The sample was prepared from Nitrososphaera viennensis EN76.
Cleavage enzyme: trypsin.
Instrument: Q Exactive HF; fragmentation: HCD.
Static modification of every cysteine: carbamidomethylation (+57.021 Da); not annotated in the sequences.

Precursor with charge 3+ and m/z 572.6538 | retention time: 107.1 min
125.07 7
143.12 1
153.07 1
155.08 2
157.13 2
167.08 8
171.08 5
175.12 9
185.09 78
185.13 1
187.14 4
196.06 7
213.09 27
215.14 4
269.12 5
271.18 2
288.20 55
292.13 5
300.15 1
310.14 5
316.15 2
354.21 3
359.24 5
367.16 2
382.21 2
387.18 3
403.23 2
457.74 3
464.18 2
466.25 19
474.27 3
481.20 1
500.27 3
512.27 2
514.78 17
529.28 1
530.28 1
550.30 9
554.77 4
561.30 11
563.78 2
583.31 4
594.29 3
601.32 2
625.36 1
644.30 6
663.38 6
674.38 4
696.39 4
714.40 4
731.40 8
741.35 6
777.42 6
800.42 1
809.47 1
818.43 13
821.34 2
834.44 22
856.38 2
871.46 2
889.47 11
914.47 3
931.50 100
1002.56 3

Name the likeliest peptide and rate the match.
- LTISDLAIASGLSDALR	99%

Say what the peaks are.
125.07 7 none
143.12 1 none
153.07 1 none
155.08 2 none
157.13 2 none
167.08 8 none
171.08 5 none
175.12 9 y1
185.09 78 none
185.13 1 none
187.14 4 a2
196.06 7 none
213.09 27 none
215.14 4 b2
269.12 5 none
271.18 2 y2-NH3
288.20 55 y2
292.13 5 none
300.15 1 internal DLA
310.14 5 none
316.15 2 internal ISD
354.21 3 none
359.24 5 y3
367.16 2 none
382.21 2 none
387.18 3 internal SDLA
403.23 2 none
457.74 3 none
464.18 2 none
466.25 19 none
474.27 3 y4
481.20 1 none
500.27 3 none
512.27 2 b5-H2O
514.78 17 none
529.28 1 none
530.28 1 b5
550.30 9 none
554.77 4 none
561.30 11 y5
563.78 2 none
583.31 4 none
594.29 3 none
601.32 2 none
625.36 1 b6-H2O
644.30 6 none
663.38 6 none
674.38 4 y6
696.39 4 b7-H2O
714.40 4 b7
731.40 8 y7
741.35 6 none
777.42 6 none
800.42 1 y8-H2O
809.47 1 b8-H2O
818.43 13 y8
821.34 2 none
834.44 22 none
856.38 2 none
871.46 2 y9-H2O
889.47 11 y9
914.47 3 none
931.50 100 none
1002.56 3 y10

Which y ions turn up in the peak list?
y1, y2, y3, y4, y5, y6, y7, y8, y9 and y10.

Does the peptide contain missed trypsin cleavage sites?
None.

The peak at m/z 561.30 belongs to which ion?
The peak at m/z 561.30 belongs to y5, i.e. the last 5 residues (SDALR), charge 1+.

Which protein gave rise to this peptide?
Uncharacterized protein (NVIE_002990, A0A060HFY2), residues 31 to 47.